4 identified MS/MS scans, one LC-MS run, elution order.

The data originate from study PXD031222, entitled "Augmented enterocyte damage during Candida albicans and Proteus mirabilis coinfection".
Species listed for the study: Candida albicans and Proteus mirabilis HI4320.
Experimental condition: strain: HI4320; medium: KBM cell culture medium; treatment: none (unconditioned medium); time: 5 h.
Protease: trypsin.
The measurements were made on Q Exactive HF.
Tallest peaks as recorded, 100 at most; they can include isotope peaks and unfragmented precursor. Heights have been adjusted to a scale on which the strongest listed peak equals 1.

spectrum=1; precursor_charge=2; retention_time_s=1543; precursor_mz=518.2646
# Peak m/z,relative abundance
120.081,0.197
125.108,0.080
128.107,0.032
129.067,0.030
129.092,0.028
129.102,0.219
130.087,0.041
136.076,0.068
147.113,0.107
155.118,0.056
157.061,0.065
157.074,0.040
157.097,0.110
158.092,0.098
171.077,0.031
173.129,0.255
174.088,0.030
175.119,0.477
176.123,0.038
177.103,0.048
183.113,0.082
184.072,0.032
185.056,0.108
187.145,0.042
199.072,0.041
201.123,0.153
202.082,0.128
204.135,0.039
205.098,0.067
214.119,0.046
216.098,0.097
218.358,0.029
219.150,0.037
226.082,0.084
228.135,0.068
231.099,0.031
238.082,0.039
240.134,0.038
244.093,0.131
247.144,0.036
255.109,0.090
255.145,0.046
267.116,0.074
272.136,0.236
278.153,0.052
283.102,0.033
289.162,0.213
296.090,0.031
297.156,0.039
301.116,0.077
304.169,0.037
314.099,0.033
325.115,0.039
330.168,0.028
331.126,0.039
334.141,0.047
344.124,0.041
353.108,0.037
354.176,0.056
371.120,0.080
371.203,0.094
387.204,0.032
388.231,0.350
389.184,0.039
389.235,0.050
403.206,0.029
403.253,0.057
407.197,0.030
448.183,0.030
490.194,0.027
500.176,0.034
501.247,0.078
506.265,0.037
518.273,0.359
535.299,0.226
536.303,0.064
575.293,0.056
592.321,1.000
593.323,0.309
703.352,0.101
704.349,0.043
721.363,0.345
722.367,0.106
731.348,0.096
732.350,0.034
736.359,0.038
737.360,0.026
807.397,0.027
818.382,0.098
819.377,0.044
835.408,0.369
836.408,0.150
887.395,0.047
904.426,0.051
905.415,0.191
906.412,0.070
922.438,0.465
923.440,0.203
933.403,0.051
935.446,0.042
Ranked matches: {"LSNEGFVNR": "99%"}
Mods: none | Monoisotopic mass: 1034.5145 Da | Explained intensity: 70% | Backbone bonds with an ion: 8 of 8 | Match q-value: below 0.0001 | Source protein: Valine--tRNA ligase (valS, B4F2M9) | Measured neutral mass: 1034.515 Da
Fragment matches: 120.081 imm(F), 158.092 y1-NH3, 173.129 a2, 174.088 internal SN-CO, 175.119 y1, 176.123 y1 13C, 177.103 internal GF-CO, 183.113 b2-H2O, 184.072 internal SN-H2O, 201.123 b2, 202.082 internal SN, 205.098 internal GF, 214.119 internal VN, 216.098 internal NE-CO, 219.150 internal FV-CO, 226.082 internal NE-H2O, 244.093 internal NE, 247.144 internal FV, 272.136 y2-NH3, 283.102 internal NEG-H2O, 289.162 y2, 297.156 b3-H2O, 301.116 internal NEG, 304.169 internal GFV, 331.126 internal SNE, 334.141 internal EGF, 371.203 y3-NH3, 388.231 y3, 389.235 y3 13C, 448.183 internal NEGF, 535.299 y4, 536.303 y4 13C, 575.293 y5-NH3, 592.321 y5, 593.323 y5 13C, 703.352 y6-H2O, 704.349 y6-H2O 13C, 721.363 y6, 722.367 y6 13C, 818.382 y7-NH3, 835.408 y7, 836.408 y7 13C, 904.426 y8-H2O, 905.415 y8-NH3, 906.412 y8-NH3 13C, 922.438 y8, 923.440 y8 13C

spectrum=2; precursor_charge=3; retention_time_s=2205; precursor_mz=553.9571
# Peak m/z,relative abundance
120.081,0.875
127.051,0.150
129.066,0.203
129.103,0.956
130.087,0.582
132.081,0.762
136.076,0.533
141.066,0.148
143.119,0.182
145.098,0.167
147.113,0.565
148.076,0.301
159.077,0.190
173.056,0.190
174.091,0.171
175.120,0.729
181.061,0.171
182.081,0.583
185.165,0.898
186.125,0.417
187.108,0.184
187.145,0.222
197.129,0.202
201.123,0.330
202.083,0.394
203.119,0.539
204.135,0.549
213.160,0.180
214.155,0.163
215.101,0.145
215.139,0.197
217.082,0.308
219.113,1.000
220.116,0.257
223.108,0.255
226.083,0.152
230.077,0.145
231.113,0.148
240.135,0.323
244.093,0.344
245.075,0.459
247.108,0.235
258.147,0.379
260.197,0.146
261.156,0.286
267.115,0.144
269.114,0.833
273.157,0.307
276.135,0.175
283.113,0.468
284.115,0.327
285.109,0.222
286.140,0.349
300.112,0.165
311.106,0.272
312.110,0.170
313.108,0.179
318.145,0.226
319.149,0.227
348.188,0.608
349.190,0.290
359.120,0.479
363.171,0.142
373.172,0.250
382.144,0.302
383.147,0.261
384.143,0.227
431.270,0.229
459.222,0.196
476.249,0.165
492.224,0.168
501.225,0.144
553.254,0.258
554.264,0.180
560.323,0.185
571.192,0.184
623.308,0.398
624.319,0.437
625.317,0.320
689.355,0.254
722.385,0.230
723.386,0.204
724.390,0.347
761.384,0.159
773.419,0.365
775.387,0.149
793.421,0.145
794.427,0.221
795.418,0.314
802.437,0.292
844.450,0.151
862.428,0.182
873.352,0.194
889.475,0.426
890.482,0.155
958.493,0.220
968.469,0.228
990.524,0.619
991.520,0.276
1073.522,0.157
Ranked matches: {"IVDENVTSLEEQRK": "90%"}
Mods: none | Monoisotopic mass: 1658.8475 Da | Explained intensity: 18% | Backbone bonds with an ion: 8 of 13 | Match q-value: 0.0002 | Source protein: tRNA U34 carboxymethyltransferase (cmoB, B4ETP0) | Measured neutral mass: 1658.849 Da
Fragment matches: 129.103 y1-H2O, 130.087 y1-NH3, 147.113 y1, 185.165 a2, 213.160 b2, 431.270 y3, 560.323 y4, 689.355 y5, 802.437 y6, 889.475 y7, 890.482 y7 13C, 990.524 y8, 991.520 y8 13C

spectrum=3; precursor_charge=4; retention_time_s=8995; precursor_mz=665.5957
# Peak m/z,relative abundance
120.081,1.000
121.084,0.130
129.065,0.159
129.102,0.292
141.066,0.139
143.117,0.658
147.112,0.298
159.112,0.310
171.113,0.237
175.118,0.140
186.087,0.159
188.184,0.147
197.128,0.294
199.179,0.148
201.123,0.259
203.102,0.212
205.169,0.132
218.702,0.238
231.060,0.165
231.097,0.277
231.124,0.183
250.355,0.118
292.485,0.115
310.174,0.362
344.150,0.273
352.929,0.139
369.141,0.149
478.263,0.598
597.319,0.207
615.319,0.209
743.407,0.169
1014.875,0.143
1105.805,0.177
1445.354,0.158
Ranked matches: {"GLLTEEQLDDIFSVENLKHPAYK": "90%"}
Mods: none | Monoisotopic mass: 2658.3541 Da | Explained intensity: 57% | Backbone bonds with an ion: 6 of 22 | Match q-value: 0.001 | Source protein: Aspartate ammonia-lyase (aspA, B4EXE5) | Measured neutral mass: 2658.354 Da
Fragment matches: 120.081 imm(F), 121.084 imm(F) 13C, 129.102 y1-H2O, 143.117 a2, 147.112 y1, 171.113 b2, 203.102 internal TE-CO, 231.060 internal DD, 231.097 internal TE, 231.124 y4-NH3++, 310.174 y2, 478.263 y4, 615.319 y5, 743.407 y6

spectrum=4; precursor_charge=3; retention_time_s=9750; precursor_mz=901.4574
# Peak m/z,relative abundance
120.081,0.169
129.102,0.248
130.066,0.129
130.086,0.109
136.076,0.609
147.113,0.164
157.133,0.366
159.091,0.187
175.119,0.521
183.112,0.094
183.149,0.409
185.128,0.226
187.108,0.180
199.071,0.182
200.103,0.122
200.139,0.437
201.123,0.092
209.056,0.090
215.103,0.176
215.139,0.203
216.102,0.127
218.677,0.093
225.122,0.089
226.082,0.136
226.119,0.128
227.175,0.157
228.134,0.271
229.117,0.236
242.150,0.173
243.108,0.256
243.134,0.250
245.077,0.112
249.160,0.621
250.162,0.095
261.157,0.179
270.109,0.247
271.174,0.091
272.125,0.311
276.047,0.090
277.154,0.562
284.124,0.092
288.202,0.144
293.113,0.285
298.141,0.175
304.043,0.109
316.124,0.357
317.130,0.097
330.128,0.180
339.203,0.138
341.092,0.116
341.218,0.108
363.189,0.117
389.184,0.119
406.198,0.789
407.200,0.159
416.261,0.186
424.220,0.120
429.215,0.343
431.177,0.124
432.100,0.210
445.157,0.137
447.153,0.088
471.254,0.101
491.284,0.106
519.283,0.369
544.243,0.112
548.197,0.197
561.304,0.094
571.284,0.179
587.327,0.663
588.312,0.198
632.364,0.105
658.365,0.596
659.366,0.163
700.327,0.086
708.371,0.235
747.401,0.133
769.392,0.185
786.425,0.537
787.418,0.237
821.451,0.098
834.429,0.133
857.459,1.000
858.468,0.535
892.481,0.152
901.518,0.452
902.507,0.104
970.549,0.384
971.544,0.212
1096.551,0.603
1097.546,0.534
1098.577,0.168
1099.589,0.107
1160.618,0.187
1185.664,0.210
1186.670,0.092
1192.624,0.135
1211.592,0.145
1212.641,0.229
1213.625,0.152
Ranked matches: {"IYELLDSIDVDDVNQLAQAGNQIR": "99%"}
Mods: none | Monoisotopic mass: 2701.3559 Da | Explained intensity: 43% | Backbone bonds with an ion: 15 of 23 | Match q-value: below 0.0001 | Source protein: Phosphoenolpyruvate synthase (ppsA, B4EX56) | Measured neutral mass: 2701.350 Da
Fragment matches: 136.076 imm(Y), 175.119 y1, 243.108 internal AGN, 249.160 a2, 250.162 a2 13C, 271.174 y2-NH3, 277.154 b2, 288.202 y2, 330.128 internal DVD, 406.198 b3, 407.200 b3 13C, 416.261 y3, 431.177 internal DSID, 445.157 internal DVDD, 491.284 a4, 519.283 b4, 587.327 y5, 632.364 b5, 658.365 y6, 659.366 y6 13C, 747.401 b6, 769.392 y7-NH3, 786.425 y7, 834.429 b7, 857.459 y8, 858.468 y8 13C, 970.549 y9, 971.544 y9 13C, 1212.641 y11, 1213.625 y22++